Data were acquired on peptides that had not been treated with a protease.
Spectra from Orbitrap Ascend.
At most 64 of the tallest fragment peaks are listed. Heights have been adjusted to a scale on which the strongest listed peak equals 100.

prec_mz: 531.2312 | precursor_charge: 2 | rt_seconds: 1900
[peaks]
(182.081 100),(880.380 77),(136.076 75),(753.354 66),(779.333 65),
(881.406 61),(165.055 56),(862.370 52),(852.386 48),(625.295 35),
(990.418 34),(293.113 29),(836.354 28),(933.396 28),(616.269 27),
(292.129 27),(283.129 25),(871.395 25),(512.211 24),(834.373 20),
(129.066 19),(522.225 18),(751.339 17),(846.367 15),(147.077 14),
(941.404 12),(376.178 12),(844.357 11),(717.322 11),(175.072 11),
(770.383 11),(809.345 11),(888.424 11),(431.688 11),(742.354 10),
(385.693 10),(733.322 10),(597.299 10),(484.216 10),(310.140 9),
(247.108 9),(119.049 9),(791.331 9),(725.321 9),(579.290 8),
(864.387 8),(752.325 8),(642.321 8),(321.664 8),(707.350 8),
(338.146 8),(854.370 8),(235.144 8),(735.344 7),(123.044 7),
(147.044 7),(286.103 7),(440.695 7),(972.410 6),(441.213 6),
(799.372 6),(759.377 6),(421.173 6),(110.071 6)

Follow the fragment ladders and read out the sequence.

With m/z 531.2312 and charge 2+, the precursor has a neutral mass of 1060.448 Da.

y ions, from the C-terminus, starting at water plus a proton (19.018):
y1 182.081: +163.063 = Y
y2 283.129: +101.048 = T
y(n) 717.322: +434.193 = an unread stretch
y(n) 846.367: +129.045 = E
y(n) 933.396: +87.029 = S
y(n) 990.418: +57.022 = G
Step from the last y ion to MH+: 71.04 = A

b series, read from the N-terminus, starting from a proton (1.007):
b(n) 129.066: +128.059 = a gap (could be Q, or A + G, in either order)
b(n) 616.269: +487.203 = an unread stretch
b(n) 779.333: +163.064 = Y
b(n) 880.380: +101.047 = T
Gap between the last b ion and the whole peptide (MH+, less water): 163.06 = Y

Joining the ladders at b 616.269 and y 717.322: 271.13 = a gap (could be D + R, in either order)

These steps get as far as AGSE{271.13}YTY, leaving the gaps open.

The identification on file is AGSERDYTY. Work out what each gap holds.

- RD: calculated 271.128, observed 271.13
Its calculated mass is 1060.446 Da, and the precursor gives 1060.448.

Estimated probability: 99%
Annotated peaks:
129.066 → b2
136.076 → imm(Y)
182.081 → y1
283.129 → y2
431.688 → b8-18^2
440.695 → b8^2
484.216 → b5-17
522.225 → precursor-18^2
616.269 → b6
717.322 → y5
751.339 → a7
779.333 → b7
846.367 → y6
852.386 → a8
862.370 → b8-18
880.380 → b8
933.396 → y7
972.410 → y8-18
990.418 → y8
Probably mixed in: SSEAHLQQY, charge 2, m/z 531.75; its peaks: b2 175.072, y2 310.140, b5 512.211, b6 625.295, b7 753.354, y6 759.377, y7 888.424